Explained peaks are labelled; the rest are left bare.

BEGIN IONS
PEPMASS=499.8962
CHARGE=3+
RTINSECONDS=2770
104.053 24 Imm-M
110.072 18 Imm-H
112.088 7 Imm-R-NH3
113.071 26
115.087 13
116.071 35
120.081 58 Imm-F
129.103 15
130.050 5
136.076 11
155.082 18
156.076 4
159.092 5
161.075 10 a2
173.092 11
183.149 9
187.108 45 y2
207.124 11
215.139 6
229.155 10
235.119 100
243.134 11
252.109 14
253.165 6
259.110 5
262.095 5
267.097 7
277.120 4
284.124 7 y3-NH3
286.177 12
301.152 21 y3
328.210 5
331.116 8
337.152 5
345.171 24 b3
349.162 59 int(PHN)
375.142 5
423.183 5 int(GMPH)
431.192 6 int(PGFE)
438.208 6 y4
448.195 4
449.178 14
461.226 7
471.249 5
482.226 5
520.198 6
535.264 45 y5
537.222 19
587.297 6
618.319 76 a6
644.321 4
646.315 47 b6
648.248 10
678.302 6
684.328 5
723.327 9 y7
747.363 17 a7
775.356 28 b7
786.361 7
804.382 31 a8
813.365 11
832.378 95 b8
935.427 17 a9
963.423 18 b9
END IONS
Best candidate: GMRPGFEGMPHNPA
Confidence: near certain
Modifications: none; Formula: C64H96N20O18S2; Monoisotopic mass: 1496.6653 Da; Mass error: +1.0 ppm; Intensity explained: 59%; Cleavages seen: 8 of 13; From protein: Ameloblastin (AMBN, Q9NP70); Neutral mass: 1496.667 Da

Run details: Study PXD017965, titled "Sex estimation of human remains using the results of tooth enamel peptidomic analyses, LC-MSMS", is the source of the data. Source species: Homo sapiens. Protease: none. The data come from Q Exactive.